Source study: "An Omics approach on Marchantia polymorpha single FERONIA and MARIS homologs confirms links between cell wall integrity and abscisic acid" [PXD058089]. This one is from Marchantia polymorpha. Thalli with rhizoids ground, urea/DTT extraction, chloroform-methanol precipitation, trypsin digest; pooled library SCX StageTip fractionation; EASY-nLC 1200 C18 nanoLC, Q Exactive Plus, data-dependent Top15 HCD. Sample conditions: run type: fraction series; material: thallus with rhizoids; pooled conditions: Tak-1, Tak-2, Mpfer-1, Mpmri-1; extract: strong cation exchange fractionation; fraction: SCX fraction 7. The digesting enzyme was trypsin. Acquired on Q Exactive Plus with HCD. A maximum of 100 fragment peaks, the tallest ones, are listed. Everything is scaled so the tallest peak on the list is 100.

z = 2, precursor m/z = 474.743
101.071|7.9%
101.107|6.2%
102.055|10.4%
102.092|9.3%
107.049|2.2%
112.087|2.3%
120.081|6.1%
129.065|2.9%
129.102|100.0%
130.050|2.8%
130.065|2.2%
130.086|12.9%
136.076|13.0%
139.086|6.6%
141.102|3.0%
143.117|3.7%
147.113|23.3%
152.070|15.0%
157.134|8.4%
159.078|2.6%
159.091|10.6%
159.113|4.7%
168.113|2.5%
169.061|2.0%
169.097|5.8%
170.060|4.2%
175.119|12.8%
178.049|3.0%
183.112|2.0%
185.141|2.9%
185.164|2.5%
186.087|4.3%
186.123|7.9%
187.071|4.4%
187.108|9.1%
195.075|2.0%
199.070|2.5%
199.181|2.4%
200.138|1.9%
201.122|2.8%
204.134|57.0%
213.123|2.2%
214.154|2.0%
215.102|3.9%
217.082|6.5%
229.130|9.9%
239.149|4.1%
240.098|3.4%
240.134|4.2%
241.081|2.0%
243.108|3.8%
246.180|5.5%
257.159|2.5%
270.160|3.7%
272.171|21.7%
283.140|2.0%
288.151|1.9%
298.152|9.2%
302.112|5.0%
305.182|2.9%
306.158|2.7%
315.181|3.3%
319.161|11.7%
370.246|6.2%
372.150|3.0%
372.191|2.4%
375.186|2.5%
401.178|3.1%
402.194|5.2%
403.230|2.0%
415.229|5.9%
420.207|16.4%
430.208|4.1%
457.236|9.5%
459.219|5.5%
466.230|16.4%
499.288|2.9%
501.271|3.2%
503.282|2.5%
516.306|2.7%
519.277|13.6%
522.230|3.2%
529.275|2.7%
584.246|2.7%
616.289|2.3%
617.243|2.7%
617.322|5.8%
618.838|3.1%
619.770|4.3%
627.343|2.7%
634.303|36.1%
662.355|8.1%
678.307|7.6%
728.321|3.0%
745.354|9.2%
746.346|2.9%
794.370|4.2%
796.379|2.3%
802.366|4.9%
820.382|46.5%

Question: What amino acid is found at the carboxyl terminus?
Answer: Lysine (K).

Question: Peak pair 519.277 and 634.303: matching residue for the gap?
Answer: Delta = 115.026; match: aspartate (D) (residue mass 115.027).

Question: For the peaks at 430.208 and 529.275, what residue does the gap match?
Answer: Measured gap 99.067 versus residue mass 99.068: a match to valine (V).

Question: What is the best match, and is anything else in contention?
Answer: KWDVTDGK, 0.99

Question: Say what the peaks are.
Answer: 147.113 y(1) +K, 204.134 y(2) +G, 319.161 y(3) +D, 420.207 y(4) +T, 519.277 y(5) +V, 634.303 y(6) +D, 820.382 y(7) +W, 315.181 b(2) +KW, 430.208 b(3) +D, 529.275 b(4) +V, 745.354 b(6) +TD, 802.366 b(7) +G, 129.102 y(1)-18, 130.086 y(1)-17, 186.123 y(2)-18, 187.108 y(2)-17, 402.194 y(4)-18, 501.271 y(5)-18, 616.289 y(6)-18, 298.152 b(2)-17, 728.321 b(6)-17, 101.107 a(1), 466.230 prec-17^2, 183.112 int VT-18, 199.070 int TD-18, 201.122 int VT, 215.102 int DV, 217.082 int TD, 302.112 int WD, 159.091 imm. W

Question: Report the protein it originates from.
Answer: acetate--CoA ligase (AXG93_1793s1250, A0A176WHU6), residues 227 to 234 (shared; other genes: 1).